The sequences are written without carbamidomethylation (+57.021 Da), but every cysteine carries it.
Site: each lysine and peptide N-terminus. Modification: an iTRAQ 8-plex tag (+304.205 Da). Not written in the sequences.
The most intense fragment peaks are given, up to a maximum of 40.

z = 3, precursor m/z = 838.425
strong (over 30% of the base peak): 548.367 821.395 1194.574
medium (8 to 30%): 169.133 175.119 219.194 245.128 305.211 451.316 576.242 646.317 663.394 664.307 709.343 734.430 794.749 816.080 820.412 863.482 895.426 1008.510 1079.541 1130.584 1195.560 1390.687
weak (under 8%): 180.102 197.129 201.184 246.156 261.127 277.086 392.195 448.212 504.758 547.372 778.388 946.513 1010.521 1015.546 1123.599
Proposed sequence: M(ox)QEWLADPVLM(ox)EADPK (highly likely)
Chemical formula: C97[13C]14H177N25[15N]2O34S2
Calculated monoisotopic mass: 2512.2803 Da
Share of listed intensity explained: 59%
Backbone bonds with an ion: 12 of 15
Residues whose order the peaks leave open: M1-E3, P8-V9
What each peak is: {"internal PV-CO": 169.133, "internal PV": 197.129, "internal LM(ox)": 261.127, "internal M(ox)E": 277.086, "whole tag": 305.211, "y1": 451.316, "y2": 548.367, "y3": 663.394, "b3": 709.343, "y4": 734.430, "y5": 863.482, "b4": 895.426, "y6-CH4SO": 946.513, "b5": 1008.510, "y6": 1010.521, "b6-CH4SO": 1015.546, "b6": 1079.541, "y7": 1123.599, "b7": 1194.574, "b9": 1390.687}

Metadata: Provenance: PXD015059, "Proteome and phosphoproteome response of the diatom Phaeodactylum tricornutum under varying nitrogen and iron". Sample from Phaeodactylum tricornutum. Recorded for this sample: material: cells. The peptides result from digestion with trypsin. Instrument | LTQ Orbitrap Velos.